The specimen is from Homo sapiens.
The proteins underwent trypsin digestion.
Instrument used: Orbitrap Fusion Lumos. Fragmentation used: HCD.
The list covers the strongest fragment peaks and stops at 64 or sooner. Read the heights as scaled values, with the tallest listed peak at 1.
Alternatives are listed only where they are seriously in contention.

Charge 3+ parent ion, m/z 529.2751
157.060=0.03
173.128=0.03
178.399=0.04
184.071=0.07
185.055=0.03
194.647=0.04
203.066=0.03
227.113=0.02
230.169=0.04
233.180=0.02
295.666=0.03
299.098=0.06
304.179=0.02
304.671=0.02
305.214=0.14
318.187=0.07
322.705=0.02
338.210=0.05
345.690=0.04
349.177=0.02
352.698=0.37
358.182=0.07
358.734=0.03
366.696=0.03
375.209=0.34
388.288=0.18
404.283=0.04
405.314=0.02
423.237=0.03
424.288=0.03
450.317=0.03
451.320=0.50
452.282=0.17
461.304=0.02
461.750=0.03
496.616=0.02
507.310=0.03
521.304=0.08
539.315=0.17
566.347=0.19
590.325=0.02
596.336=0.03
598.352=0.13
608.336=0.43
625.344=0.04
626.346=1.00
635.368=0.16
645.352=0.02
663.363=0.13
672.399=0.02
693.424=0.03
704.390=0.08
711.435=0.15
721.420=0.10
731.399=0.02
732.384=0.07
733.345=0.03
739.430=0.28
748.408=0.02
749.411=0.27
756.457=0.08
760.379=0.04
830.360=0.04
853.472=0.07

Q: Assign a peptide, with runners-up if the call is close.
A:
#1 [TMTpro]-FSSINS[Phospho]DK[TMTpro]: 0.99

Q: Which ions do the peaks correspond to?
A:
m/z 451.320: y_1
m/z 566.347: y_2
m/z 733.345: y_3
m/z 452.282: b_1
m/z 539.315: b_2
m/z 626.346: b_3
m/z 739.430: b_4
m/z 853.472: b_5
m/z 635.368: y_3-98
m/z 318.187: y_3-98(2+)
m/z 749.411: y_4-98
m/z 830.360: y_4-17
m/z 375.209: y_4-98(2+)
m/z 521.304: b_2-18
m/z 608.336: b_3-18
m/z 721.420: b_4-18
m/z 424.288: a_1
m/z 598.352: a_3
m/z 711.435: a_4
m/z 496.616: precursor-98(3+)
m/z 305.214: tag ion